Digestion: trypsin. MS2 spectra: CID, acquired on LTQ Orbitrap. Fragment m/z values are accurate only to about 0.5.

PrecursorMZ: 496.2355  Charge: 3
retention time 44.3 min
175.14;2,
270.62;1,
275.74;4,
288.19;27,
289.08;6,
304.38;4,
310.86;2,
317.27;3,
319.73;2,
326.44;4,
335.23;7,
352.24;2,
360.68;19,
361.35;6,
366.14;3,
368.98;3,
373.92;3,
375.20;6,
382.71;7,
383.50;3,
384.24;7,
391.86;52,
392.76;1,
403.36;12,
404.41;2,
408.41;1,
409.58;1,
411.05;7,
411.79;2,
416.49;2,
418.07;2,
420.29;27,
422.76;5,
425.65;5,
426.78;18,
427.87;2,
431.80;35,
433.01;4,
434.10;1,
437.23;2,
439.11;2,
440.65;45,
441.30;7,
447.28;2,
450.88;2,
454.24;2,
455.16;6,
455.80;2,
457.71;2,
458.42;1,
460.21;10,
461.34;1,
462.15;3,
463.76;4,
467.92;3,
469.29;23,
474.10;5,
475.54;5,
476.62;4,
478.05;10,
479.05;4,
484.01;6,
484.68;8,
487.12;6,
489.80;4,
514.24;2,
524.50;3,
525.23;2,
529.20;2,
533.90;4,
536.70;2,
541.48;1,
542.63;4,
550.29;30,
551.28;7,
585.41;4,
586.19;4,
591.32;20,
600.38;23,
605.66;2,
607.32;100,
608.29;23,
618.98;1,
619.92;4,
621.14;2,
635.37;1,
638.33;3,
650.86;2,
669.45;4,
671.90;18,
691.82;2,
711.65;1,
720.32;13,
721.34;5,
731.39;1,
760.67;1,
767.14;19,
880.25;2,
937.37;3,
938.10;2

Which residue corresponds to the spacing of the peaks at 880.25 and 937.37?
Delta = 57.12; match: glycine (G) (residue mass 57.02).

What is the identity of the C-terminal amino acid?
It is arginine (R).

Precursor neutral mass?
Subtract 1.00728 from the m/z and multiply the result by 3: 1485.685 Da.

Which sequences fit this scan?
1. GSKS[Phospho]PTELGFDLR, probability 90%
2. GS[Phospho]KSPTELGFDLR, probability 5%

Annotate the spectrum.
288.19 y(2); 335.23 b(7)-H3PO4++; 360.68 y(6)++; 391.86 b(8)-H3PO4++; 403.36 y(3); 404.41 y(3) isotope; 420.29 b(9)-H3PO4++; 431.80 b(8)-H2O++; 440.65 b(8)++; 460.21 b(9)-H2O++; 469.29 b(9)++; 550.29 y(4); 591.32 b(11)-H2O++; 600.38 b(11)++; 607.32 y(5); 608.29 y(5) isotope; 638.33 b(6); 671.90 y(11)++; 720.32 y(6); 721.34 y(6) isotope; 767.14 b(7); 880.25 b(8); 937.37 b(9)

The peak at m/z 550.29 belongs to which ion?
The peak at m/z 550.29 comes from y(4), that is, the last 4 residues (FDLR), charge 1+.

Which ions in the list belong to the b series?
b6, b7, b8, b9 and b11.

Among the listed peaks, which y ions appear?
y2, y3, y4, y5, y6 and y11.